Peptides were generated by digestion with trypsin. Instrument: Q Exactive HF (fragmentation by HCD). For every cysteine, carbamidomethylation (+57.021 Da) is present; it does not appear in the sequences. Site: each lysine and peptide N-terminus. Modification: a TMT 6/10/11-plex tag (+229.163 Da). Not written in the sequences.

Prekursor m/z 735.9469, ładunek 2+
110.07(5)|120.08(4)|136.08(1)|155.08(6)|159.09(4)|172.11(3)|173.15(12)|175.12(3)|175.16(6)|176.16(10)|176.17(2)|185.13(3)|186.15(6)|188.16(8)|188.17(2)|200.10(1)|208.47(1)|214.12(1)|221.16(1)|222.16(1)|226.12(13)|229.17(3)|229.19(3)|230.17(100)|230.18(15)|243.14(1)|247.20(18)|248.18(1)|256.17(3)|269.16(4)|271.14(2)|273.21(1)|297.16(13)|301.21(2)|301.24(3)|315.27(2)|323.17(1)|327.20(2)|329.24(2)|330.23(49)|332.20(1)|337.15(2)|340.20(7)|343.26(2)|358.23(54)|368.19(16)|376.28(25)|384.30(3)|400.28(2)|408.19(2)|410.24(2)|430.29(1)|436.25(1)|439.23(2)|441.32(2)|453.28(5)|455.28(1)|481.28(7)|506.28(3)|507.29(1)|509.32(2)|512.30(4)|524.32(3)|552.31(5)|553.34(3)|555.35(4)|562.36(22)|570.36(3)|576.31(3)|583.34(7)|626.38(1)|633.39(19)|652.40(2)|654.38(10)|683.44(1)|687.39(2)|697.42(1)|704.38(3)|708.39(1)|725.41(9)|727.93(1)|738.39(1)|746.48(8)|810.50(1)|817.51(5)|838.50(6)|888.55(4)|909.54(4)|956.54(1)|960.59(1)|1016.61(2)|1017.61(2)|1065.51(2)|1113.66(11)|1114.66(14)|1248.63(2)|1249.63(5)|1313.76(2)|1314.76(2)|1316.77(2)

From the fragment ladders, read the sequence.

Precursor m/z = 735.9469, charge = 2+, neutral mass = 1469.879 Da.

y ladder, read from the C-terminal end, beginning with water plus a proton (19.018):
y1 376.28: +357.26 = K(+229.16)
y2 562.36: +186.08 = W
y3 633.39: +71.03 = A
y4 746.48: +113.09 = L/I
y5 817.51: +71.03 = A
y6 888.55: +71.04 = A
y ion 1016.61: +128.06 = possibly Q, or A + G (order not shown)
y ion 1113.66: +97.05 = P
From the end of the y ladder to the whole peptide (MH+): 357.23 = Q with the terminal +229.16

Reading the b ions from the N-terminus, with a proton (1.007) as the start:
b1 358.23: +357.22 = Q with the terminal +229.16
b2 455.28: +97.05 = P
b3 512.30: +57.02 = G
b4 583.34: +71.04 = A
b5 654.38: +71.04 = A
b6 725.41: +71.03 = A
b7 838.50: +113.09 = L/I
b8 909.54: +71.04 = A
How far from the last b ion to MH+ minus water? 543.34 = possibly K(+229.16) + W (order not shown)

The spectrum matches QPGAAALAWK, whose calculated mass is 1469.876 Da. The steps do not tell L from I, so the letters chosen there are not shown by the ladders.

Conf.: confident
Peak labels: 230.17 cleaved tag; 358.23 b1; 330.23 a1; 376.28 y1; 562.36 y2; 633.39 y3; 368.19 internal PGAAA; 1114.66 y9 13C; 226.12 internal PGA; 297.16 internal PGAA; 1113.66 y9; 654.38 b5; 725.41 b6; 746.48 y4; 583.34 b4; 481.28 internal PGAAAL; 838.50 b7; 817.51 y5; 512.30 b3; 159.09 Imm-W; 888.55 y6; 555.35 a4; 909.54 b8; 256.17 internal AAL; 1017.61 y8 13C; 327.20 internal AAAL; 1016.61 y8; 271.14 internal GAAA; 200.10 internal GAA; 214.12 internal AAA; 708.39 b6-NH3; 626.38 a5; 455.28 b2; 697.42 a6; 810.50 a7